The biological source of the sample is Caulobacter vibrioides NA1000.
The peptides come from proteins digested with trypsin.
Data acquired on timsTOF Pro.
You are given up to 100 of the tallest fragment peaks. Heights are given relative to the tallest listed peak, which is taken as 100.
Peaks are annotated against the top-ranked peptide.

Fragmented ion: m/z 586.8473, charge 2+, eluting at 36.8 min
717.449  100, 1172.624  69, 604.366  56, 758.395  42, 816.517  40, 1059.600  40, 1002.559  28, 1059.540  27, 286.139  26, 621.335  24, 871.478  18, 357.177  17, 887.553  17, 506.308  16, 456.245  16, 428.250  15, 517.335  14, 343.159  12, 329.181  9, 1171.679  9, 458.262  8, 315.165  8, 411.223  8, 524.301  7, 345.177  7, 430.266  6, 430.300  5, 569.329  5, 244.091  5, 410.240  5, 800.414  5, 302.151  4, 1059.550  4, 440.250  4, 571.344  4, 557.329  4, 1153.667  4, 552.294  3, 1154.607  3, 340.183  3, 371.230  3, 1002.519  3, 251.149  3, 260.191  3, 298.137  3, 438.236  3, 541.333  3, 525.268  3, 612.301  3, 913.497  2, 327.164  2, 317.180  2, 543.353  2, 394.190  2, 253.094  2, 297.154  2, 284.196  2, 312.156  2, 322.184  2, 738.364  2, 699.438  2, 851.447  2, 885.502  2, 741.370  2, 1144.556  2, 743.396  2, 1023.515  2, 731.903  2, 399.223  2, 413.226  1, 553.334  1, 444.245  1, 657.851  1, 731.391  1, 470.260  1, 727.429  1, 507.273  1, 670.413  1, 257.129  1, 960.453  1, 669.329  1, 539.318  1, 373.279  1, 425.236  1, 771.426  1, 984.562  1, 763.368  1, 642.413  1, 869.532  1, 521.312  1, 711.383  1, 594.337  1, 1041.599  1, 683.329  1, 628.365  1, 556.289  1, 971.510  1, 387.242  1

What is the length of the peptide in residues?
It contains 12 residues.

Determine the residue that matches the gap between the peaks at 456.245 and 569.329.
Gap 113.084: leucine or isoleucine (L/I), residue mass 113.084.

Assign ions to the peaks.
y3 (373.28), y4 (430.30), y5 (517.34), y6 (604.37), y7 (717.45), y8 (816.52), y9 (887.55), y11 (1059.60), b3 (286.14), b4 (357.18), b5 (456.25), b6 (569.33), b8 (743.40), b9 (800.41), b10 (913.50), y7-H2O (699.44), y10-H2O (984.56), y11-H2O (1041.60), b5-H2O (438.24), a4 (329.18), a5 (428.25), a6 (541.33), a10 (885.50), internal-GDA (244.09), internal-AVL (284.20), internal-GDAV (343.16), internal-LSSG (345.18), internal-AVLS (371.23), internal-DAVL (399.22)

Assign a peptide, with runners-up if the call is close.
IGDAVLSSGLIK
Assignment confidence: 99%
Close rivals: none

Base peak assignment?
At m/z 717.449 the ion is y7, which denotes the last 7 residues (LSSGLIK), charge 1+.

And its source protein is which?
ADP-heptose--LPS heptosyltransferase (CCNA_00390, A0A0H3C4G4), residues 16 to 27.

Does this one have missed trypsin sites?
No site was missed.

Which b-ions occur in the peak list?
b3, b4, b5, b6, b8, b9 and b10.